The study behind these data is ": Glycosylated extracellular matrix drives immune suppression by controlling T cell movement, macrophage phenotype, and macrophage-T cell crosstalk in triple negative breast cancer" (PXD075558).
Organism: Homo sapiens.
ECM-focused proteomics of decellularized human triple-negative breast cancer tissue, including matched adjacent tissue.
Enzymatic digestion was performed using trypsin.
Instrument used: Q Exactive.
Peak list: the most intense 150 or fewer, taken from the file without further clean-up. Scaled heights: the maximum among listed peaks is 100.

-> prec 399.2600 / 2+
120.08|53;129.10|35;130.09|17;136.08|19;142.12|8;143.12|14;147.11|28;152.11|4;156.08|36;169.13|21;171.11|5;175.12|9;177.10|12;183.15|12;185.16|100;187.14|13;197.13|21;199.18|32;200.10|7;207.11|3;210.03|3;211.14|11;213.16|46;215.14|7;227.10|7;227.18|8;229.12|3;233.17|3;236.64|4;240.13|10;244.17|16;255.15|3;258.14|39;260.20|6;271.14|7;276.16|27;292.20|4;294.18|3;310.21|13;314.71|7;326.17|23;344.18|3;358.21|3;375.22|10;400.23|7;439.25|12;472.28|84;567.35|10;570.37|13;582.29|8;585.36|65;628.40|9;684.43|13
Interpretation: LVLPVEK
Probability: 99%
Molecular formula: C38H68N8O10
Precursor error: -0.5 ppm
Matched intensity: 64%
Cleavages seen: 6 of 6
Organism: Homo sapiens
Observed mass: 796.505 Da
Explained peaks: 185.16 a2 | 472.28 y4 | 585.36 y5 | 213.16 b2 | 258.14 y2-H2O | 129.10 y1-H2O | 147.11 y1 | 276.16 y2 | 326.17 internal PVE | 169.13 internal PV-CO | 197.13 internal PV | 130.09 y1-NH3 | 310.21 internal VLP | 684.43 y6 | 439.25 internal LPVE | 183.15 internal LP-CO | 211.14 internal LP | 375.22 y3 | 567.35 y5-H2O | 236.64 y4(2+) | 229.12 internal VE